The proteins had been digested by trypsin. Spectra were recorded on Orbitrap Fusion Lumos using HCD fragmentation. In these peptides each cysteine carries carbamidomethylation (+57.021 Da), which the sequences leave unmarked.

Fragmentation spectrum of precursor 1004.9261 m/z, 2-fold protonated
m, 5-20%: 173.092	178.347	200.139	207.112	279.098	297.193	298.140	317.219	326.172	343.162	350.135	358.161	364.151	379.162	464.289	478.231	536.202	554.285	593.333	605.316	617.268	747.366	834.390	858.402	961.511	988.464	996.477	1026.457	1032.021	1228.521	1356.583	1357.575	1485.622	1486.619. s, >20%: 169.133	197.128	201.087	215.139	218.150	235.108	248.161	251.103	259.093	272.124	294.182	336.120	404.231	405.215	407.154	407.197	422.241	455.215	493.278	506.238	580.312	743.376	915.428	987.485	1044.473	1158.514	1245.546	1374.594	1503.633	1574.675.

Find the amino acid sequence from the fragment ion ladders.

Charge 2+ and m/z 1004.9261 put the neutral mass of the precursor at 2007.838 Da.

y series, C-terminal end first, starting from the mass of water plus a proton (19.018):
y2 294.182: +275.164 = a gap consistent with F + K
y3 422.241: +128.059 = Q
y4 493.278: +71.037 = A
y5 580.312: +87.034 = S
y6 743.376: +163.064 = Y
y7 858.402: +115.026 = D
y8 915.428: +57.026 = G
y9 1044.473: +129.045 = E
y10 1158.514: +114.041 = N
y11 1245.546: +87.032 = S
y12 1374.594: +129.048 = E
y13 1503.633: +129.039 = E
y14 1574.675: +71.042 = A
End of the y ladder to MH+: 434.17 = unidentified residues

Partial sequence: {434.17}AEESNEGDYSAQ{275.164}.

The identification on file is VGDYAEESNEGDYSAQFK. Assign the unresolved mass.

434.17: VGDY, 434.180 by calculation
275.164: FK, 275.163 by calculation
The peptide's calculated mass is 2007.833 Da.

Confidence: very high
Fragment matches:
mz,ion
272.124,b3
915.428,y8
1245.546,y11
743.376,y6
1374.594,y12
580.312,y5
294.182,y2
201.087,AE internal
336.120,GDY internal
493.278,y4
1503.633,y13
1574.675,y14
1158.514,y10
405.215,y3-NH3
1044.473,y9
251.103,YS internal
235.108,YA internal
259.093,EE internal
422.241,y3
404.231,y3-H2O
279.098,DY internal
364.151,YAE internal
173.092,AE-CO internal
858.402,y7
1357.575,y12-NH3
1356.583,y12-H2O
1486.619,y13-NH3
207.112,YA-CO internal
1228.521,y11-NH3
350.135,DYA internal
617.268,b6-H2O
1485.622,y13-H2O
1026.457,y9-H2O